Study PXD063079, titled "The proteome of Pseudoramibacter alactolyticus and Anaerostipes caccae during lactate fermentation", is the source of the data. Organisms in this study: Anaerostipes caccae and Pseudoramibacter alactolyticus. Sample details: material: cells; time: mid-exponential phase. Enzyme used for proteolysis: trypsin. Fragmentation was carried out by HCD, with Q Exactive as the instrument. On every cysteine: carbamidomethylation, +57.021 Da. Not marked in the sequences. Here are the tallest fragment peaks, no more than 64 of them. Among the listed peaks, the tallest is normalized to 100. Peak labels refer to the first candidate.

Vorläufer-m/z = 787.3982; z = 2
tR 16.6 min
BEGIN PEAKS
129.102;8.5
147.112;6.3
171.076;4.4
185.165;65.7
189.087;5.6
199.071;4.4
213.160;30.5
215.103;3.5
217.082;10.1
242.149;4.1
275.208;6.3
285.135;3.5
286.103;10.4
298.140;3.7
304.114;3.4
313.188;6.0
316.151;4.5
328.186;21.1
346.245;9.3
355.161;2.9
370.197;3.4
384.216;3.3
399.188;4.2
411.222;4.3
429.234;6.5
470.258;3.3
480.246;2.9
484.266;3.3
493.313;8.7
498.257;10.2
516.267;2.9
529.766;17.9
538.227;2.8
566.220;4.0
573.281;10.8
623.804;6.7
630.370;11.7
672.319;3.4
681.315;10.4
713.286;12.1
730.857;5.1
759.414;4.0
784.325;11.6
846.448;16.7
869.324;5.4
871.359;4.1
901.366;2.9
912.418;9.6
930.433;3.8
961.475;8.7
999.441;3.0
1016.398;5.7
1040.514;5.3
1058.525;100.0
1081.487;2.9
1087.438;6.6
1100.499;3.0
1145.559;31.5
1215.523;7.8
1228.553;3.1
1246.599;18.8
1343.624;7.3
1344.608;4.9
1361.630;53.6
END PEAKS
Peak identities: 147.11 -> y1, 275.21 -> y2, 346.25 -> y3, 493.31 -> y4, 630.37 -> y5, 759.41 -> y6, 846.45 -> y7, 961.48 -> y8, 1058.53 -> y9, 529.77 -> y9(2+), 1145.56 -> y10, 573.28 -> y10(2+), 1246.60 -> y11, 623.80 -> y11(2+), 1361.63 -> y12, 681.32 -> y12(2+), 730.86 -> y13(2+), 213.16 -> b2, 328.19 -> b3, 429.23 -> b4, 516.27 -> b5, 1081.49 -> b10, 1228.55 -> b11, 129.10 -> y1-18, 1040.51 -> y9-18, 1343.62 -> y12-18, 1344.61 -> y12-17, 672.32 -> y12-18(2+), 411.22 -> b4-18, 498.26 -> b5-18, 185.17 -> a2, 171.08 -> int(TS-18), 189.09 -> int(TS), 199.07 -> int(DT-18), 215.10 -> int(VD), 217.08 -> int(DT), 285.14 -> int(HF), 286.10 -> int(DTS-18), 298.14 -> int(VDT-18), 304.11 -> int(DTS), 316.15 -> int(VDT), 484.27 -> int(HFAK), 566.22 -> int(PDSEH), 713.29 -> int(PDSEHF)
Candidates:
  LVDTSPDSEHFAKK - 0.99
PTMs: none | Formula: C69H108N18O24 | Mass error: +2.2 ppm | Share of listed intensity explained: 86% | Cleavages seen: 13 of 13 | From protein: Glycerol kinase (glpK, E6MJW5) | Position in protein: 320-333 | Protein's organism: Pseudoramibacter alactolyticus | Neutral mass: 1572.782 Da | Order taken from the database: none